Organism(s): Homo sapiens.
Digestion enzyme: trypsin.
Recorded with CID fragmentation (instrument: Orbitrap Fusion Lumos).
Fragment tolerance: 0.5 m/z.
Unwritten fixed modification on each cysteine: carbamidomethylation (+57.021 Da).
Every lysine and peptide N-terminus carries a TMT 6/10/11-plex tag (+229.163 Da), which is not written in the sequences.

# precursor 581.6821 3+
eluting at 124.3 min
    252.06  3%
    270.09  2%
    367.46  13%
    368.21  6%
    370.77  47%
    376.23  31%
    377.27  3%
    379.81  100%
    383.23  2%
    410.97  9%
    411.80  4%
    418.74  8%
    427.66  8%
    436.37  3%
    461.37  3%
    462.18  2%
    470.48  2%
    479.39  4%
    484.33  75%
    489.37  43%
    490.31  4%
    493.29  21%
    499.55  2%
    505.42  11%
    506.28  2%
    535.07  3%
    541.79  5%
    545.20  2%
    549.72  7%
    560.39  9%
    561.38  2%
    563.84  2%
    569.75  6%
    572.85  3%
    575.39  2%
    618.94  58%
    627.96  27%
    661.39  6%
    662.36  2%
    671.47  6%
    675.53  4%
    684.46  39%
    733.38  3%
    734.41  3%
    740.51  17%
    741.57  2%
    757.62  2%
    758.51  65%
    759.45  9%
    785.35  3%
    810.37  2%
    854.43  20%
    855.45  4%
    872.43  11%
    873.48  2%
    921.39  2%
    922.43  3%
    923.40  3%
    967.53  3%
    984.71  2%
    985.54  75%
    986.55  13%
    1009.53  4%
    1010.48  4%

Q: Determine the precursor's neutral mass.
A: 1742.024 Da, obtained as 3 × (m/z − 1.00728).

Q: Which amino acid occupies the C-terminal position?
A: Lysine [K].

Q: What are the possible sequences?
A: EIDPTSIPTAIK - very high, 99%

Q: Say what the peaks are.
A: y1 = 376.23 | y2 = 489.37 | y3 = 560.39 | y4 = 661.39 | y5 = 758.51 | y5^2 = 379.81 | y6^2 = 436.37 | b5 = 785.35 | b6 = 872.43 | b7 = 985.54 | b7^2 = 493.29 | b8^2 = 541.79 | b10^2 = 627.96 | y5-18 = 740.51 | b6-18 = 854.43 | b7-18 = 967.53 | b7-18^2 = 484.33 | b10-18^2 = 618.94 | b11-18^2 = 675.53 | b11^2 or b4 = 684.46 | y1+i = 377.27 | y2+i = 490.31 | y3+i = 561.38 | y4+i = 662.36 | y5+i = 759.45 | b6-18+i = 855.45 | b6+i = 873.48 | b7+i = 986.55

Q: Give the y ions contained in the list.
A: y1, y2, y3, y4, y5 and y6.

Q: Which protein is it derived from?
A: Serine/Arginine-related protein 53 (RSRC1, Q96IZ7), residues 282 to 293.

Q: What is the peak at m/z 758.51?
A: At m/z 758.51: y5, corresponding to the last 5 residues (PTAIK), charge 1+.

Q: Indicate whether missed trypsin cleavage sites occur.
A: No missed cleavages.